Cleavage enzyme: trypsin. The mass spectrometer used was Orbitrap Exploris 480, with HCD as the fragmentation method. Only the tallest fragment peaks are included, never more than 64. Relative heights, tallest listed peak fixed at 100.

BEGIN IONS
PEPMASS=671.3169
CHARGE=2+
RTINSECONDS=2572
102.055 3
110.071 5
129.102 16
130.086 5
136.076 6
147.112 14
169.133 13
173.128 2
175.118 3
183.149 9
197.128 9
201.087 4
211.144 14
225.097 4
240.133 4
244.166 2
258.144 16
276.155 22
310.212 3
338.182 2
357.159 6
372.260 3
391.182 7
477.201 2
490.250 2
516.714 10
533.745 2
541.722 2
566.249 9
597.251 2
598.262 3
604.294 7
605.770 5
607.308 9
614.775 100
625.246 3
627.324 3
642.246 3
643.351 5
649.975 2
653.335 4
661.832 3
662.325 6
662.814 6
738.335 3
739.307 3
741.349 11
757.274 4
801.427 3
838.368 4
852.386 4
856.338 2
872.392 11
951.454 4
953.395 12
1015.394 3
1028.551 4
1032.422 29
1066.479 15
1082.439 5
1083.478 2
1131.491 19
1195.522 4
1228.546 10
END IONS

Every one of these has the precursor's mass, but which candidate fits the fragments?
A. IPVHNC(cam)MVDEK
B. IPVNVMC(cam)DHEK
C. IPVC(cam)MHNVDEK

C, namely IPVC(cam)MHNVDEK. For the b and y ions, the match counts are 18 for A, 14 for B and 22 for C.

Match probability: 0.99
Peaks accounted for:
imm E: 102.055
imm H: 110.071
y1-H2O: 129.102
y1-NH3: 130.086
y1: 147.112
int PV-CO: 169.133
a2: 183.149
int PV: 197.128
b2: 211.144
y2-H2O: 258.144
y2: 276.155
b3: 310.212
int PVC(cam): 357.159
y3: 391.182
y4: 490.250
y8++: 516.714
b9++: 533.745
y9++: 566.249
b10++: 598.262
y5: 604.294
y10-H2O++: 605.770
y10++: 614.775
b6: 738.335
y6: 741.349
b7: 852.386
y7: 872.392
b8: 951.454
y8-NH3: 1015.394
y8: 1032.422
b9: 1066.479
y9: 1131.491
b10: 1195.522
y10: 1228.546